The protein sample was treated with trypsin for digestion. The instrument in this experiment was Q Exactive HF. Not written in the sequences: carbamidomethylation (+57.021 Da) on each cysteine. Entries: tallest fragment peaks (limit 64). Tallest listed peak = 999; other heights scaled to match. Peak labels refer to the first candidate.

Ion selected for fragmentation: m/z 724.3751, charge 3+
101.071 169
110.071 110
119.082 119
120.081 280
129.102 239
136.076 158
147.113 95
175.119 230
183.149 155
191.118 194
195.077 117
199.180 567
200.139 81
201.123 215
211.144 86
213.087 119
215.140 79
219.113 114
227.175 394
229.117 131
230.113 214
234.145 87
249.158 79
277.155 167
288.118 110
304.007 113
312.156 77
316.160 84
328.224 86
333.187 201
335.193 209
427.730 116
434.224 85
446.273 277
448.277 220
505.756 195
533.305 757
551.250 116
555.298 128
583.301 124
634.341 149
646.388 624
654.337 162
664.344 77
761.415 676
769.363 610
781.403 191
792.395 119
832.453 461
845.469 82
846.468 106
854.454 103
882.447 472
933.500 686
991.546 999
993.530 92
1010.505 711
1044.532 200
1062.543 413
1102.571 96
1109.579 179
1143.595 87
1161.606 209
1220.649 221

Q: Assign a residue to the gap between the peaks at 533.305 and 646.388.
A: Difference 113.083, in line with leucine or isoleucine (L/I) (residue mass 113.084).

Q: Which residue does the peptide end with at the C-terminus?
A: R, that is, arginine.

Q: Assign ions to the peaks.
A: y1 +R (175.119), y3 +SA (333.187), y4 +L (446.273), y5 +S (533.305), y6 +I (646.388), y7 +D (761.415), y8 +A (832.453), y9 +T (933.500), y10 +E (1062.543), y11 +V (1161.606), b2 +AF (219.113), b5 +LNH (583.301), b6 +A (654.337), b7 +D (769.363), b8 +I (882.447), b9 +Q (1010.505), b9 2+ (505.756), b10 +V (1109.579), y3-NH3 (316.160), y10-H2O (1044.532), y11-H2O (1143.595), a2 (191.118), a8 (854.454), int IS (201.123), int DI (229.117), int TAD (288.118), immonium Q (101.071), immonium H (110.071), immonium F (120.081)

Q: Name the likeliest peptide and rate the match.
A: AFLNHADIQVETADISLSAR (confidence 99%)